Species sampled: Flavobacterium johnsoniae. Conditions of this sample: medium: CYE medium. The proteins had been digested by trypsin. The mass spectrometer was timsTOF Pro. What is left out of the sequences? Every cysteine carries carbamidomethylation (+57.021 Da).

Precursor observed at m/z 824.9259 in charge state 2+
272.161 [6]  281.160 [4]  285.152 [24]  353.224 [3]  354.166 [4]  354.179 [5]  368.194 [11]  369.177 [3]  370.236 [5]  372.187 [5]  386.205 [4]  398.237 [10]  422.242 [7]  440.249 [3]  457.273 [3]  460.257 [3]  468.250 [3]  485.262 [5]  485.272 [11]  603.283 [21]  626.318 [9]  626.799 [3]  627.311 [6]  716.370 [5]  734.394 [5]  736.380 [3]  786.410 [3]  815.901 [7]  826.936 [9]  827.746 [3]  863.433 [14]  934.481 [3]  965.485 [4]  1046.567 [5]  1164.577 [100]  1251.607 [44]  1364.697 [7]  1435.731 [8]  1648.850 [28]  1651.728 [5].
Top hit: VNAISPGFFIGEQNR, 99%
Modified residues: none | Measured neutral mass: 1647.837 Da
Ions assigned:
272.161 [6](int AIS)  281.160 [4](?)  285.152 [24](b3)  353.224 [3](?)  354.166 [4](?)  354.179 [5](?)  368.194 [11](?)  369.177 [3](?)  370.236 [5](?)  372.187 [5](?)  386.205 [4](int NAIS)  398.237 [10](b4)  422.242 [7](?)  440.249 [3](?)  457.273 [3](a5)  460.257 [3](?)  468.250 [3](b5-17)  485.262 [5](?)  485.272 [11](b5)  603.283 [21](y5)  626.318 [9](y11(2+))  626.799 [3](?)  627.311 [6](?)  716.370 [5](y6)  734.394 [5](?)  736.380 [3](?)  786.410 [3](b8)  815.901 [7](?)  826.936 [9](?)  827.746 [3](?)  863.433 [14](y7)  934.481 [3](?)  965.485 [4](?)  1046.567 [5](b10)  1164.577 [100](y10)  1251.607 [44](y11)  1364.697 [7](y12)  1435.731 [8](y13)  1648.850 [28](prec)  1651.728 [5](?).